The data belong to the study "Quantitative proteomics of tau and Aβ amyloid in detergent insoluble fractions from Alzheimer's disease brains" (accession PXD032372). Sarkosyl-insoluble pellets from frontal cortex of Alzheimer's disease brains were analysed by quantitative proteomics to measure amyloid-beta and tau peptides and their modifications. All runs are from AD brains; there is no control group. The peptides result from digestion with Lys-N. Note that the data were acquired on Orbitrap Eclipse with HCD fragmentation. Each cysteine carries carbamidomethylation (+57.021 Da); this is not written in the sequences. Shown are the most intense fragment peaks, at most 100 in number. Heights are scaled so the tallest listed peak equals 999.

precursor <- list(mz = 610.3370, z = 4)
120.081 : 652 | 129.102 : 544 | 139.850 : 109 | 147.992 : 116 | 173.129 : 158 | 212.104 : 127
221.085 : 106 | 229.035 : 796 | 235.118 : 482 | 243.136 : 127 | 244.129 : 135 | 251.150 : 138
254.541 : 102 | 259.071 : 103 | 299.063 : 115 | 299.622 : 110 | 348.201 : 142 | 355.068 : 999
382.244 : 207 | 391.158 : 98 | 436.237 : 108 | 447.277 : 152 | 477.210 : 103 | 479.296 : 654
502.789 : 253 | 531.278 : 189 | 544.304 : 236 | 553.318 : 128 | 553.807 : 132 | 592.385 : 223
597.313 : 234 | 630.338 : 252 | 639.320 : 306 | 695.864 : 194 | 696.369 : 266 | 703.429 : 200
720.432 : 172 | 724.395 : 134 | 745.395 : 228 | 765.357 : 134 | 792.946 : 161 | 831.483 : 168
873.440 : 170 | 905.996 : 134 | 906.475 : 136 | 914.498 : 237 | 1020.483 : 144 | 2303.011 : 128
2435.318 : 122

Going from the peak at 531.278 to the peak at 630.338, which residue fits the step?
That is a gap of 99.060, so it matches valine (V) (residue mass 99.068).

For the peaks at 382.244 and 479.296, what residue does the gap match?
With a residue mass of 97.053, proline (P) matches the gap of 97.052.

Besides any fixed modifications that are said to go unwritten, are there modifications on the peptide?
No, none.

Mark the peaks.
y3 +HLL 382.24, y4 +P 479.30, y5 +L 592.39, y6 +Q 720.43, b2 +KD 244.13, b5 +SLS 531.28, b6 +V 630.34, b8 +NE 873.44, b9 +F 1020.48, b11++ +KE 639.32, b12++ +L 695.86, b13++ +V 745.40, y7-NH3 831.48, LPH internal 348.20, NEF internal 391.16, F immonium 120.08, b12++ isotope 696.37

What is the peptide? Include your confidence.
KDSLSVNEFKELVTQQLPHLL
Confidence in the match: near certain, 99%
Not ruled out: n/a

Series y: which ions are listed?
y3, y4, y5 and y6.

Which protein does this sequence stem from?
Protein S100-A13 (S100A13, Q99584), residues 30 to 50.

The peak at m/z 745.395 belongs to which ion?
The peak at m/z 745.395 comes from b13++, that is, the first 13 residues (KDSLSVNEFKELV), charge 2+.

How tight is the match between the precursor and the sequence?
Expected m/z 610.3377; deviation -1.1 ppm.